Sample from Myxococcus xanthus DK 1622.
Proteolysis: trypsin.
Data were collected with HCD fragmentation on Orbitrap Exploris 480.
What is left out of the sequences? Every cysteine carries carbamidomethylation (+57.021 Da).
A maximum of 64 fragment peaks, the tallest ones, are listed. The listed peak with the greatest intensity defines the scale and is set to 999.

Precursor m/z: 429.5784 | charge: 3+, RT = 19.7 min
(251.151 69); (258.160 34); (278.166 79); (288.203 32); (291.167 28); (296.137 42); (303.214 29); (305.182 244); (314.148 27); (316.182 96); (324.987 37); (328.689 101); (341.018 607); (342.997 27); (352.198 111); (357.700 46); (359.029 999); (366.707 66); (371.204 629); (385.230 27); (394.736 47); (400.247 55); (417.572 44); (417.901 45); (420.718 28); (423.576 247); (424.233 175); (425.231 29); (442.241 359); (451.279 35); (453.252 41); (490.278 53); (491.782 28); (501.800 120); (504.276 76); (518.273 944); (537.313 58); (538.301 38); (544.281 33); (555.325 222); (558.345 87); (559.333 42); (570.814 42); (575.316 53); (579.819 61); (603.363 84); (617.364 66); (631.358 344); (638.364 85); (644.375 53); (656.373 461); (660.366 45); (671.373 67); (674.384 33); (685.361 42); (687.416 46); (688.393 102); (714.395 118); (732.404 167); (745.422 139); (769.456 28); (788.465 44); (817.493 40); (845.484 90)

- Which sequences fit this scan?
  RVDFLTLHTGK
How sure: 99%

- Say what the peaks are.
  {"b4+": 518.273, "b3+": 371.204, "y6+": 656.373, "y4+": 442.241, "b5+": 631.358, "precursor-H2O+++": 423.576, "y3+": 305.182, "y5+": 555.325, "y4-H2O+": 424.233, "b6+": 732.404, "b6-H2O+": 714.395, "int TLH": 352.198, "y6++": 328.689, "b5++": 316.182, "b7+": 845.484, "y6-H2O+": 638.364, "a5+": 603.363, "y5++": 278.166, "int LH": 251.151, "b6++": 366.707, "y5-H2O+": 537.313, "a4+": 490.278, "b6-H2O++": 357.700, "b10++": 570.814, "int HTG": 296.137, "a7+": 817.493, "y5-NH3+": 538.301, "y7+": 769.456, "b8++": 491.782, "y7++": 385.230}

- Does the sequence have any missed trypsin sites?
  Cleavage was missed after R1, for a total of 1.